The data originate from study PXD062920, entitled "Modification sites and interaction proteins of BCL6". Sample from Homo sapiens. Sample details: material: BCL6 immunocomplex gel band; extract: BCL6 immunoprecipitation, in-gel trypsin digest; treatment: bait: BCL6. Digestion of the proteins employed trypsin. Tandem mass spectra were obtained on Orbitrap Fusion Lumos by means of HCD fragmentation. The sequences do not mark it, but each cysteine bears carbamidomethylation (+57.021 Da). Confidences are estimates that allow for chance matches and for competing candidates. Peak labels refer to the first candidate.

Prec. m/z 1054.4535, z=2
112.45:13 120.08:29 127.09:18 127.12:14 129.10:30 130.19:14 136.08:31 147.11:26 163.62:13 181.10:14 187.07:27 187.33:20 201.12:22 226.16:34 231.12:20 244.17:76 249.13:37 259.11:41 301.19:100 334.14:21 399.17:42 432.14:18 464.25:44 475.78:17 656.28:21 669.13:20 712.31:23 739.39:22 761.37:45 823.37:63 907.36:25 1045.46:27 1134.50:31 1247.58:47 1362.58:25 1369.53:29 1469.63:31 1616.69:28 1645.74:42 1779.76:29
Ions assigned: 120.08: imm(F), 129.10: y_1-18, 136.08: imm(Y), 147.11: y_1, 187.07: int(GE), 226.16: y_2-18, 244.17: y_2, 249.13: a_2, 259.11: b_2-18, 301.19: y_3, 334.14: b_3, 399.17: int(PWD), 464.25: y_4, 739.39: y_7, 823.37: y_15^2, 1045.46: prec-18^2, 1134.50: y_11, 1247.58: y_12, 1362.58: y_13, 1369.53: b_12, 1645.74: y_15
Best match: EFGEPWDLNSGDGAFYGPK, carrying a sodium ion in place of a proton (+21.982 Da) at an undetermined site
Conf.: probable, 90%
Species: Homo sapiens
Observed mass: 2106.892 Da